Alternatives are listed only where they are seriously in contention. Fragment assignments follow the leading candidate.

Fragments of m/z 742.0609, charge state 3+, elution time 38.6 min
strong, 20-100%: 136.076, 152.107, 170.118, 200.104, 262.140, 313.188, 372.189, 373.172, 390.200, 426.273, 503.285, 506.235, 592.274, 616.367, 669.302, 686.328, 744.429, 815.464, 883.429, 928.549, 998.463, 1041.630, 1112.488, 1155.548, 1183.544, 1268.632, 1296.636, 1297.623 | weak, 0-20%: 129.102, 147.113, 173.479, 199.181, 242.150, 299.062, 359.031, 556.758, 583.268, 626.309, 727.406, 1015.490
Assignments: y1 +K at 147.113 | y2 +D at 262.140 | y3 +Q at 390.200 | y4 +I at 503.285 | y5 +L at 616.367 | y6 +Q at 744.429 | y7 +A at 815.464 | y8 +L at 928.549 | y9 +L at 1041.630 | b4 at 506.235 | b5 +Y at 669.302 | b6 +K(+86.04) at 883.429 | b7 +D at 998.463 | b8 +N at 1112.488 | b8^2+ at 556.758 | b9 +A at 1183.544 | b9^2+ at 592.274 | b10 +L at 1296.636 | y1-H2O at 129.102 | y3-H2O at 372.189 | y3-NH3 at 373.172 | y6-NH3 at 727.406 | b9-H2O^2+ at 583.268 | a9 at 1155.548 | a10 at 1268.632 | int. AQ at 200.104 | int. QL at 242.150 | int. LAQ at 313.188 | int. LLAQ at 426.273 | imm. Y at 136.076
Rank 1: YRGEYK(+86.04)DNALLAQLIQDK
Est. probability: 90%
Modified residues: hydroxyisobutyrylation on K6
Precursor mass error: +3.3 ppm
Bond coverage: 14 of 17
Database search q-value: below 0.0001
Source protein: Syntaxin-binding protein 1 (Stxbp1, O08599)
Organism: Mus musculus
Observed mass: 2223.161 Da
Stretches of unproven order: Y1-E4

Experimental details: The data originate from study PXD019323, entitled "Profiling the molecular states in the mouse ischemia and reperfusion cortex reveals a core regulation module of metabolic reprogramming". The material is from Mus musculus. The protease here was trypsin. Instrument = Q Exactive Plus; fragmentation = HCD.